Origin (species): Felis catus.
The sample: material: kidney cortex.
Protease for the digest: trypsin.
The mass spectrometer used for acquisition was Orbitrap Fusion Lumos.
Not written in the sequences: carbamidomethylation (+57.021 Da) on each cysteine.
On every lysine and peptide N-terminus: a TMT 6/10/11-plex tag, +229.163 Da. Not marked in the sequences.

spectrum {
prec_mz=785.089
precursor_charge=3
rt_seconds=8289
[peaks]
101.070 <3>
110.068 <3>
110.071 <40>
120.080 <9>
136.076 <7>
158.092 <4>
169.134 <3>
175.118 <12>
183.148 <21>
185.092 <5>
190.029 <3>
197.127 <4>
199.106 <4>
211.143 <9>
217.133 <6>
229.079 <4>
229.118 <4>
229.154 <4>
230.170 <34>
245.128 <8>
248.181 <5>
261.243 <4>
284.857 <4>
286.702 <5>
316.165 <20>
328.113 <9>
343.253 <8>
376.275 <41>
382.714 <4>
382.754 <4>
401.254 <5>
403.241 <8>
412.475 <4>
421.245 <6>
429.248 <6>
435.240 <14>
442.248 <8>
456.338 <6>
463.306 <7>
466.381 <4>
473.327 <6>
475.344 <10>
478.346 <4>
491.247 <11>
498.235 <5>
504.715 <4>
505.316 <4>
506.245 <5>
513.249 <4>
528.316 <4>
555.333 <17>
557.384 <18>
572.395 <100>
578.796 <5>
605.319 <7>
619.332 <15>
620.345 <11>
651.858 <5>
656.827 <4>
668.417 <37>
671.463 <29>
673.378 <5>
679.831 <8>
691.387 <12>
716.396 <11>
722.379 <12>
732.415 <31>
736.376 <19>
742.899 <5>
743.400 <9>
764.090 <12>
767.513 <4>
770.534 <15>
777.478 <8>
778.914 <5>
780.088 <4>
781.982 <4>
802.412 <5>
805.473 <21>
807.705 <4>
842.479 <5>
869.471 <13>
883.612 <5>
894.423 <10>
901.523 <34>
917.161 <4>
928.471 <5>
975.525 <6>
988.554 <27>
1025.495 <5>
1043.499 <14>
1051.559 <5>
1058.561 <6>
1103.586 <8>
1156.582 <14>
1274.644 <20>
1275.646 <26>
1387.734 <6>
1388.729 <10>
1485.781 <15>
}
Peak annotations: 101.070 Imm-Q | 110.071 Imm-H | 120.080 Imm-F | 158.092 y1-NH3 | 175.118 y1 | 230.170 whole tag | 435.240 b5²⁺ | 442.248 b2-CH4SO | 506.245 b2 | 555.333 b3-CH4SO | 619.332 b3 | 620.345 y5 | 668.417 b4-CH4SO | 691.387 y6 | 732.415 b4 | 742.899 y14²⁺ | 802.412 y15-H2O²⁺ | 805.473 b5-CH4SO | 869.471 b5 | 901.523 y8 | 988.554 y9 | 1103.586 y10 | 1274.644 y12 | 1275.646 y12 13C | 1387.734 y13 | 1388.729 b11-CH4SO | 1485.781 b12-CH4SO
Best hit: M(ox)ELLHPLGNDSPIAGFLQR, very high, 99%
Modified residues: oxidation on M1
Elemental formula: C102[13C]4H170N27[15N]O30S
Calculated mass: 2352.2463 Da
Cleavages seen: 12 of 18
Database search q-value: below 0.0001
Species: Felis catus
Observed mass: 2352.245 Da